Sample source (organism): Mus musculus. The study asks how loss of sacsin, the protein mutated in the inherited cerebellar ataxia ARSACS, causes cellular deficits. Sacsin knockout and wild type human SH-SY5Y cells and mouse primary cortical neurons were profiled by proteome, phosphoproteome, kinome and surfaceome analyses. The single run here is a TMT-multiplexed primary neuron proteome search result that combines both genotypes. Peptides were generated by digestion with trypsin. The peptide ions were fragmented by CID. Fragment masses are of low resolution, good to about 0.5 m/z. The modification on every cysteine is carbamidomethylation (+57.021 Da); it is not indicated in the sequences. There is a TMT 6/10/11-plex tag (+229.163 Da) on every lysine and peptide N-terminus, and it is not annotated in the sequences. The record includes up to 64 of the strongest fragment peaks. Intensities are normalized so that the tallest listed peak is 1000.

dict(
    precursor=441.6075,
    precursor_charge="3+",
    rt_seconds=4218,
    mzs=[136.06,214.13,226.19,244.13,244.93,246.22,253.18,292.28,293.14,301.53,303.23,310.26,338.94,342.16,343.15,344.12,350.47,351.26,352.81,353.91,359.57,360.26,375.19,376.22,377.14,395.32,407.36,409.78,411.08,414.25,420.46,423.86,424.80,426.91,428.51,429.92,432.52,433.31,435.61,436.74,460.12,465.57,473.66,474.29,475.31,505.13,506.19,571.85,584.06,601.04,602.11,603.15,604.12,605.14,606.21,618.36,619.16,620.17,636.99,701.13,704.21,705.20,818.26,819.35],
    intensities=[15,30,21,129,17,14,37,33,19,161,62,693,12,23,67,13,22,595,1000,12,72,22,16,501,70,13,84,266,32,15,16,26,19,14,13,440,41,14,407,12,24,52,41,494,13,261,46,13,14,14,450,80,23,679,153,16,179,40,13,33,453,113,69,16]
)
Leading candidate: IVYVNEK (0.98)
PTMs: only the fixed ones
Chemical formula: C56[13C]8H105N11[15N]2O16
Calculated mass: 1321.8011 Da
Error: -0.3 ppm
Source protein: Carboxypeptidase E (Cpe, Q00493)
Protein positions: 197-203
Species: Mus musculus
Fragment annotation: y2(2+) 253.18; y3(2+) 310.26; b1 343.15; b4(2+) 352.81; y4(2+) 359.57; y1 376.22; y1+i 377.14; b5(2+) 409.78; precursor-H2O(3+) 435.61; b6(2+) 474.29; y2 505.13; y2+i 506.19; b3 605.14; b3+i 606.21; y3 619.16; y3+i 620.17; b4 704.21; b4+i 705.20; b5 818.26; b5+i 819.35